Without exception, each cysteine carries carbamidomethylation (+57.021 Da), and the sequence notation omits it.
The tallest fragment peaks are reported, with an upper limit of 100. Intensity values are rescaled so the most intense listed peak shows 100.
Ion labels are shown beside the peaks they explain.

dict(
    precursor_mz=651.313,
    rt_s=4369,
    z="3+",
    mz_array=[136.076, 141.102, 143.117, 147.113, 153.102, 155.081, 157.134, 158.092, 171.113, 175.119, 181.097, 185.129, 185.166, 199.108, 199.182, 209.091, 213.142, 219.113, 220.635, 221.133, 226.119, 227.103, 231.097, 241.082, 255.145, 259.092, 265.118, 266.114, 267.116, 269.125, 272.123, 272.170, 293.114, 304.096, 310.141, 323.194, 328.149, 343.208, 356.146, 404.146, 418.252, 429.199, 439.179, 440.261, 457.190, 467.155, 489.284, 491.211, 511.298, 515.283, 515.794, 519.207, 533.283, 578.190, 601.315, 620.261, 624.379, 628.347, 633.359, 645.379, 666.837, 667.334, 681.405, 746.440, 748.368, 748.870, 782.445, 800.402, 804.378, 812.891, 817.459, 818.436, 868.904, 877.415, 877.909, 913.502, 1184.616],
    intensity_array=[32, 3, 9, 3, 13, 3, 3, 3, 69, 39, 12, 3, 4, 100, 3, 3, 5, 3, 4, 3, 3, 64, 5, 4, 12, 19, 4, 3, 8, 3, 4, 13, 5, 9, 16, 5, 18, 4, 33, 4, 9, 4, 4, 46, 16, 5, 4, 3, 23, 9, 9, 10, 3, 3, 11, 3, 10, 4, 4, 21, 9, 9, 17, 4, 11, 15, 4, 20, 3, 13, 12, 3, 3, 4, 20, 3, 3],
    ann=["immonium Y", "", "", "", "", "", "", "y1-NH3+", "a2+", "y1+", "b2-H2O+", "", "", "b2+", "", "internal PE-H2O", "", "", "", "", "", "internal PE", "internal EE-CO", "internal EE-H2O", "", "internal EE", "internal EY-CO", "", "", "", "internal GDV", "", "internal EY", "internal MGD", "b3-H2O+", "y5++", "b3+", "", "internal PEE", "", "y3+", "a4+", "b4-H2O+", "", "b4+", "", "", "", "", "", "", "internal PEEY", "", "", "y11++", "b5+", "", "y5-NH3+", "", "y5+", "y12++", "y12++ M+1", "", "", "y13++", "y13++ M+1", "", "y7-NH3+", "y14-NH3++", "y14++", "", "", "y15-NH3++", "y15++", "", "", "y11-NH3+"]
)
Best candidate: TPEEYMGDVIGDLNSRR
Posterior probability: 0.99
Modified residues: none; Elemental formula: C81H130N24O30S; Matched intensity: 68%; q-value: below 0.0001

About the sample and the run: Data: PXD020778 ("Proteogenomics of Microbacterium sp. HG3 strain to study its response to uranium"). Source species: Microbacterium sp. Recorded for this sample: strain: HG3. Digestion protease: trypsin. Source instrument: Q Exactive HF.